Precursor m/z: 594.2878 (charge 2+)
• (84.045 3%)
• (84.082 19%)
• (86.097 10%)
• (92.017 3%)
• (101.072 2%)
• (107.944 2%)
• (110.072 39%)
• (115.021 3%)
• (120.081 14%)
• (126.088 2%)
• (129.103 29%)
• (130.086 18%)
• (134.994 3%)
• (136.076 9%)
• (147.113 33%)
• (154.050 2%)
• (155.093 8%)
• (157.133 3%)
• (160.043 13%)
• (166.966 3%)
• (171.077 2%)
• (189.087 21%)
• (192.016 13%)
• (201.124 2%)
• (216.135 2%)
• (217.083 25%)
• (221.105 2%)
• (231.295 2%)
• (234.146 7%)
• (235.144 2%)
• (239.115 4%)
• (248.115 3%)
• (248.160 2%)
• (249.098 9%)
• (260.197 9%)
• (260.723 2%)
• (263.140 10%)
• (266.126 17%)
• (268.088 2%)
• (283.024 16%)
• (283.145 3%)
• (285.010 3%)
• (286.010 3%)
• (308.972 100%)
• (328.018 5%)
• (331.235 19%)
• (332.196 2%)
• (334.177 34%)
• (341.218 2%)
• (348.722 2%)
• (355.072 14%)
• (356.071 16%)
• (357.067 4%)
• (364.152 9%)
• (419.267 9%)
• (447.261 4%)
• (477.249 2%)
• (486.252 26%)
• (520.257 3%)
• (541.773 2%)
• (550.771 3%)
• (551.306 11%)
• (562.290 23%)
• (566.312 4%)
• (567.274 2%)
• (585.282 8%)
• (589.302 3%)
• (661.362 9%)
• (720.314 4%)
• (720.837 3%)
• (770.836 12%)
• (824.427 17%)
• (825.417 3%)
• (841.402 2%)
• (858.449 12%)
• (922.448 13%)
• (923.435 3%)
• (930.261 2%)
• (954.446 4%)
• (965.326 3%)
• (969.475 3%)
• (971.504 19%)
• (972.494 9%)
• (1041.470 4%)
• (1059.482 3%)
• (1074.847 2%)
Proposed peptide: SEFYAREASK
How sure: 99%
Modifications: none
Elemental formula: C52H78N14O18
Share of listed intensity explained: 36%
Order not fixed by the main ion series: A5-A8
Peak labels: Imm-E-H2O 84.045, Imm-K-NH3 84.082, Imm-F 120.081, y1-H2O 129.103, y1-NH3 130.086, Imm-Y 136.076, y1 147.113, a2 189.087, y2-H2O 216.135, b2 217.083, y2 234.146, b3 364.152, y8-H2O²⁺ 477.249, y8²⁺ 486.252, YARE internal 520.257, y9-H2O²⁺ 541.773, y9²⁺ 550.771, prec-H2O²⁺ 585.282, y6 661.362, y7 824.427, b8 954.446, y8 971.504, b9 1041.470

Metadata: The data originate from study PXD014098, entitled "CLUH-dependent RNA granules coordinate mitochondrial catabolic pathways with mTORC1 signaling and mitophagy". The sample under study is from Mus musculus. Sample details: material: primary hepatocytes; genotype: liver-specific Cluh knockout. Digestion of the proteins employed trypsin. Precursors were fragmented using HCD; instrument: Q Exactive.